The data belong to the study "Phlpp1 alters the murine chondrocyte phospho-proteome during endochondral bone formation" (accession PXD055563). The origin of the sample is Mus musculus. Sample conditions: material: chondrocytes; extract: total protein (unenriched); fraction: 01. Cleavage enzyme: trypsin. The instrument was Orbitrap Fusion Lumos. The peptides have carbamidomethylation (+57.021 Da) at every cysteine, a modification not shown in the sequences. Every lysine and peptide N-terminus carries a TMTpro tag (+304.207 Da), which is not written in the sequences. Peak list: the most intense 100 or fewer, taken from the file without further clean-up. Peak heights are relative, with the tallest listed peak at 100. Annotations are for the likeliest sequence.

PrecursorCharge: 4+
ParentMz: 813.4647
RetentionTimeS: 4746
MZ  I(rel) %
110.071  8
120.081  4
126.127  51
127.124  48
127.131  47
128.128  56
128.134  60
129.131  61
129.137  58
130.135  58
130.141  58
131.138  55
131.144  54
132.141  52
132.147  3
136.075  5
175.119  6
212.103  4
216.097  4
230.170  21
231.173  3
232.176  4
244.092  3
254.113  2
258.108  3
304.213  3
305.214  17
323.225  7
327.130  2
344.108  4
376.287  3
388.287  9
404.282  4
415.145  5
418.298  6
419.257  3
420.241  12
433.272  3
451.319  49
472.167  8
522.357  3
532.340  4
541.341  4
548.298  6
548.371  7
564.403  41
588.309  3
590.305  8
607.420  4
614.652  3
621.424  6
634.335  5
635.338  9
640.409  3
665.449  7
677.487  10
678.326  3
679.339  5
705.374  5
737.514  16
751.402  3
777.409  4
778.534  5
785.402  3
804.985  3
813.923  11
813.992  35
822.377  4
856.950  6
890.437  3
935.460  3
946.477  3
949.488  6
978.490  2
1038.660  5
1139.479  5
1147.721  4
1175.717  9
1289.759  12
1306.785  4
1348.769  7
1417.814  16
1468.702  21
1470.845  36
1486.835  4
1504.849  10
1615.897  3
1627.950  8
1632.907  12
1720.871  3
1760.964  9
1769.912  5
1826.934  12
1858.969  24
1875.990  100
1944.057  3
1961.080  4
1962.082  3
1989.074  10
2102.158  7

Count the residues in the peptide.
20 residues.

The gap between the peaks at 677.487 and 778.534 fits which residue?
Peak-to-peak difference 101.047; matches threonine (T), residue mass 101.048.

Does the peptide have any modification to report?
None to report.

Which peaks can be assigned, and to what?
y_1 = 451.32 | y_2 = 564.40 | y_3 = 677.49 | y_4 = 778.53 | b_1 = 737.51 | b_4 = 1038.66 | b_5 = 1175.72 | b_6 = 1289.76 | b_7 = 1417.81 | b_8 = 1504.85 | b_9 = 1632.91 | b_10 = 1760.96 | b_11 = 1875.99 | b_12 = 1989.07 | b_13 = 2102.16 | y_14-H2O = 1944.06 | b_8-H2O = 1486.84 | b_11-NH3 = 1858.97 | a_5 = 1147.72 | a_12 = 1961.08 | QS internal = 216.10 | QD internal = 244.09 | QE internal = 258.11 | H immonium = 110.07 | F immonium = 120.08 | whole tag = 305.21 | reporter ion = 126.13 | reporter ion = 127.12 | reporter ion = 127.13 | reporter ion = 128.13 | reporter ion = 128.13 | reporter ion = 129.13 | reporter ion = 129.14 | reporter ion = 130.14 | reporter ion = 130.14 | reporter ion = 131.14 | reporter ion = 131.14 | reporter ion = 132.14 | reporter ion = 132.15 | a_12 M+1 = 1962.08

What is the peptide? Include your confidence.
KPFGHNQSQQDILQENTILK 0.99

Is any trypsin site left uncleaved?
Zero.

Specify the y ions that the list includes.
y1, y2, y3 and y4.

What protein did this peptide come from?
Serine/threonine-protein kinase tousled-like 1 (Tlk1, Q8C0V0), residues 672 to 691 (other genes whose proteins hold it: 1).